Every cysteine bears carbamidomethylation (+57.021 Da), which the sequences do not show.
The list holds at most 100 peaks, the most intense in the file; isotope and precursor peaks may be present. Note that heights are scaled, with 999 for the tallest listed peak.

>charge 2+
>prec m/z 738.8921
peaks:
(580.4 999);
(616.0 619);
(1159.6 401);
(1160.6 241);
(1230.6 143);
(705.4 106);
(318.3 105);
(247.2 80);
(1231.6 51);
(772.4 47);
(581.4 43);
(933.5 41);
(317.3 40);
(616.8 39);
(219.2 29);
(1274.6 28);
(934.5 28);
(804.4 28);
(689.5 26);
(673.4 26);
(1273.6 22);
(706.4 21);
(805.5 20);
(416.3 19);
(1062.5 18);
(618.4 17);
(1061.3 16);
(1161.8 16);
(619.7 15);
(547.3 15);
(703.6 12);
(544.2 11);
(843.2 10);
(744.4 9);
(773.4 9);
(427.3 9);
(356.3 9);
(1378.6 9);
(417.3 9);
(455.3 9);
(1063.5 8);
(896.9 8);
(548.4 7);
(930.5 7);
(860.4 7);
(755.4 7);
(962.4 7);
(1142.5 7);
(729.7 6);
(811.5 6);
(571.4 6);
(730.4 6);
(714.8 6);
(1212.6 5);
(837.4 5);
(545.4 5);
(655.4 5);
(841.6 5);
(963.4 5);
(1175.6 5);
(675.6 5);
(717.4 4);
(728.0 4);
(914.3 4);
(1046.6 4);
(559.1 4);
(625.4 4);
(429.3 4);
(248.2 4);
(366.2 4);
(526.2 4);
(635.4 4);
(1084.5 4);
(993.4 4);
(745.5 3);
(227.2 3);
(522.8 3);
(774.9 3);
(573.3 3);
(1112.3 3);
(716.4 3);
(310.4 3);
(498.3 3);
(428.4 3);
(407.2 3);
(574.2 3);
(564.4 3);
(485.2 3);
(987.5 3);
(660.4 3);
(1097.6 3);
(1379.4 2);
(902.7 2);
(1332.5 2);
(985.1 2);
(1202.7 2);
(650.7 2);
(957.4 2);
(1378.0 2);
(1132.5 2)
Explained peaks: a2 219.2, b2 247.2, y3 317.3, b3 318.3, y11++ 580.4, y12++ 616.0, b6 673.4, y13++ 689.5, y7 705.4, y7 isotope 706.4, b7 772.4, b7 isotope 773.4, y8 804.4, y9 933.5, y9 isotope 934.5, y11 1159.6, y12 1230.6, y12 isotope 1231.6, b12 1273.6
Suggested sequence: VFAPEEVSAMVLGK, secure, 99%
Formula: C67H109N15O20S
Monoisotopic mass: 1475.7694 Da
Precursor mass error: +0.2 ppm
Intensity explained: 77%
Bonds covered: 8 of 13
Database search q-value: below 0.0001
Observed mass: 1475.770 Da
Order not shown by the fragments: P4-E5, S8-V11, G13-K14

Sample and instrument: The sample derives from Magallana gigas. Sample conditions: material: gill mitochondria; extract: phosphoprotein-enriched mitochondrial proteins. The protease used was trypsin. Fragments were measured at unit resolution, so match them within 0.5 m/z.